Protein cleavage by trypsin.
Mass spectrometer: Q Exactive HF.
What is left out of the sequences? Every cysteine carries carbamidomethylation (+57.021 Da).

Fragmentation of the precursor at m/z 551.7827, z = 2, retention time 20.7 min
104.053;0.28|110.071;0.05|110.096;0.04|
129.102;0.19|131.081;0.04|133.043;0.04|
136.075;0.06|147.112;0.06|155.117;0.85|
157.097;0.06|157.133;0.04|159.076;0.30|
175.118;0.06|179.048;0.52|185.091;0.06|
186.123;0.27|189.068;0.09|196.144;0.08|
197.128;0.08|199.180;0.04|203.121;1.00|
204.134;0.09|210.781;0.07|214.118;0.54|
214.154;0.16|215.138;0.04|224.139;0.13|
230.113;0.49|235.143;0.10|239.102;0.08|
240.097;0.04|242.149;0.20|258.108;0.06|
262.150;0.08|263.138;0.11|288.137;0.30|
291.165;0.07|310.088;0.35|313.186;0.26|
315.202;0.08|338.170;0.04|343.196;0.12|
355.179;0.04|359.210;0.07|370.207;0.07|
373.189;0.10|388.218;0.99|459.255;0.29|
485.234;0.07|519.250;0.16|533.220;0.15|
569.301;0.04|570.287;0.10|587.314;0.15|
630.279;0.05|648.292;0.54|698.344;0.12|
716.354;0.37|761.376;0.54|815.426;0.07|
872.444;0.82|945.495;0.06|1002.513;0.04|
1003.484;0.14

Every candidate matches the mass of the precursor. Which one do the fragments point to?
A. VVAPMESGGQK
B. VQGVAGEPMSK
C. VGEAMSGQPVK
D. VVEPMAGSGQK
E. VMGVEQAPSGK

Chosen: E (VMGVEQAPSGK). In terms of matched b and y ions, the counts are 2 for A, 3 for B, 3 for C, 2 for D and 11 for E.

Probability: 99%
Fragment ions: 104.053: imm. M; 129.102: y1-H2O; 147.112: y1; 186.123: y2-H2O; 203.121: a2; 204.134: y2; 288.137: b3; 291.165: y3; 370.207: y4-H2O; 388.218: y4; 459.255: y5; 569.301: y6-H2O; 570.287: y6-NH3; 587.314: y6; 698.344: y7-H2O; 716.354: y7; 815.426: y8; 872.444: y9; 1003.484: y10